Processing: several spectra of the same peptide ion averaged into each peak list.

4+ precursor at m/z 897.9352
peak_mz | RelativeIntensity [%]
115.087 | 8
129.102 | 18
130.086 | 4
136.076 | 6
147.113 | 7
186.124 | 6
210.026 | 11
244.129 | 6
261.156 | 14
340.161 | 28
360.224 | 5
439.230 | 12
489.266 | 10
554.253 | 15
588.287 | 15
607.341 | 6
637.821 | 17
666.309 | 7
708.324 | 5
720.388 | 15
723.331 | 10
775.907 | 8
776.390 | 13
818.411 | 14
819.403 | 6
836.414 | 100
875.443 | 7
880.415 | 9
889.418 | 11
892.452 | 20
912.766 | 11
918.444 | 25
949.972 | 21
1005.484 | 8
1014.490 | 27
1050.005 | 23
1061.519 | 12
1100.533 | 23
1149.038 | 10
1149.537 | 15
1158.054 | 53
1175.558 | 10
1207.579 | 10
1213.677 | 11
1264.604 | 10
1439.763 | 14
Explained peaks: 147.11 [y1], 261.16 [y2], 360.22 [y3], 489.27 [y4], 875.44 [y8], 1213.68 [y11], 607.34 [y11++], 1439.76 [y13], 720.39 [y13++], 892.45 [y16++], 949.97 [y17++], 1014.49 [y18++], 1050.01 [y19++], 1100.53 [y20++], 1158.05 [y21++], 1207.58 [y22++], 1264.60 [y23++], 918.44 [y25+++], 244.13 [b2], 666.31 [b6], 723.33 [b7], 836.41 [b8], 1061.52 [b10], 1175.56 [b11], 588.29 [b11++], 637.82 [b12++], 129.10 [y1-H2O], 130.09 [y1-NH3], 775.91 [y14-NH3++], 1005.48 [y18-H2O++], 1149.04 [y21-H2O++], 1149.54 [y21-NH3++], 818.41 [b8-H2O], 340.16 [internal PQN], 439.23 [internal PQNV], 554.25 [internal PQNVD], 136.08 [imm. Y], 819.40 [b8-H2O M+1]
Best hit: KN(+0.98)GTYTGLPQNVDTAEDSEQPEPIKVTADEVNK (99%)
Mods: deamidation on N2; Molecular formula: C152H242N40O60; Calculated mass: 3587.7115 Da

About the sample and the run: Sample source (organism): Escherichia coli. Peptide fragmentation: HCD.